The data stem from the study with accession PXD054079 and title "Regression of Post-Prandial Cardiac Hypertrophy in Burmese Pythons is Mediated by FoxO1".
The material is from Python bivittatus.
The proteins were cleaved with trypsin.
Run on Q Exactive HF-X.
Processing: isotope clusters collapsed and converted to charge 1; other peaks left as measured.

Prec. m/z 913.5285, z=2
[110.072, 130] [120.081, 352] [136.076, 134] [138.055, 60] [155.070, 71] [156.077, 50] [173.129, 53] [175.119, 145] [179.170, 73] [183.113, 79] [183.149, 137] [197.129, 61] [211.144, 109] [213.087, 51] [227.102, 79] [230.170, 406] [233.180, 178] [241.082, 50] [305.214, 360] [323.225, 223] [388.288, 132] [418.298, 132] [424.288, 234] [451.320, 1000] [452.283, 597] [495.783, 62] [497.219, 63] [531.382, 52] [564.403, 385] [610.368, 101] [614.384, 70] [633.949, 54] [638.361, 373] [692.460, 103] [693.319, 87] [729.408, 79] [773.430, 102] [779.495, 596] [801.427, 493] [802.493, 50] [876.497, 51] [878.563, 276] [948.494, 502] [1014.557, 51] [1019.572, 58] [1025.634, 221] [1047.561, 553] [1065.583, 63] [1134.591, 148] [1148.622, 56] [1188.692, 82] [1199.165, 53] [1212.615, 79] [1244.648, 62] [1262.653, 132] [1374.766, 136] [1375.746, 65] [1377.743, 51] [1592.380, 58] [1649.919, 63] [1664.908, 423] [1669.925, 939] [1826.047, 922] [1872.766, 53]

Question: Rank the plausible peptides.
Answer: (tmtpro)-FWYFVSQLK(tmtpro)
How sure: 0.99

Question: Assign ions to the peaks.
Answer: 120.081 = F immonium, 136.076 = Y immonium, 305.214 = tag ion, 424.288 = a1, 451.320 = y1, 452.283 = b1, 497.219 = int. WYF, 564.403 = y2, 610.368 = a2, 638.361 = b2, 692.460 = y3, 773.430 = a3, 779.495 = y4, 801.427 = b3, 878.563 = y5, 948.494 = b4, 1019.572 = a5, 1025.634 = y6, 1047.561 = b5, 1134.591 = b6, 1188.692 = y7, 1244.648 = b7-18, 1262.653 = b7, 1374.766 = y8, 1375.746 = b8, 1826.047 = precursor

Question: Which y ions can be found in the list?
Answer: y1, y2, y3, y4, y5, y6, y7 and y8.

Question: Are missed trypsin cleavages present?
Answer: No missed sites.